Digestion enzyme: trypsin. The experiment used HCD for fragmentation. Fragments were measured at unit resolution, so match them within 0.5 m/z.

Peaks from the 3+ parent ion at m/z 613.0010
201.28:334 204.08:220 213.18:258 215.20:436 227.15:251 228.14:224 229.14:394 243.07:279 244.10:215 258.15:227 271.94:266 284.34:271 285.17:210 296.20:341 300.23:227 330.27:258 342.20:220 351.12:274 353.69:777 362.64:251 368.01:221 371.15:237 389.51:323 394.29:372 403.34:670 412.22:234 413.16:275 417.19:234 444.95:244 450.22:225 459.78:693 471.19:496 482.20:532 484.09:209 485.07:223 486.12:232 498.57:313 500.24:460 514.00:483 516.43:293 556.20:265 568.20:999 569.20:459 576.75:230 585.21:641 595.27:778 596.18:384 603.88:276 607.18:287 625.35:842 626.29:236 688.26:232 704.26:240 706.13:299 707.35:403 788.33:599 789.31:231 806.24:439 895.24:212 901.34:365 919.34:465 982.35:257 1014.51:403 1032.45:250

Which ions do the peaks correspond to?
204.08 y2 +GK | 471.19 y5 +PGL | 568.20 y6 +P | 625.35 y7 +G | 788.33 y8 +Y | 901.34 y9 +L | 1014.51 y10 +L | 258.15 b2 +QE | 362.64 b6++ | 412.22 b7++ +V | 706.13 b6-H2O | 806.24 b7-NH3 | 1032.45 b9-NH3 | 516.43 b9-H2O++ | 569.20 y6 13C | 626.29 y7 13C | 789.31 y8 13C

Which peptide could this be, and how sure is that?
QETLDHVLLYGPPGLGK
Conf.: 99%
Lower-ranked matches: none found

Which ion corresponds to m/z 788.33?
What appears at m/z 788.33 is y8, namely the last 8 residues (YGPPGLGK), charge 1+.

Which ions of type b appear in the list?
b2, b6 and b7.

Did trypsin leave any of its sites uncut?
None.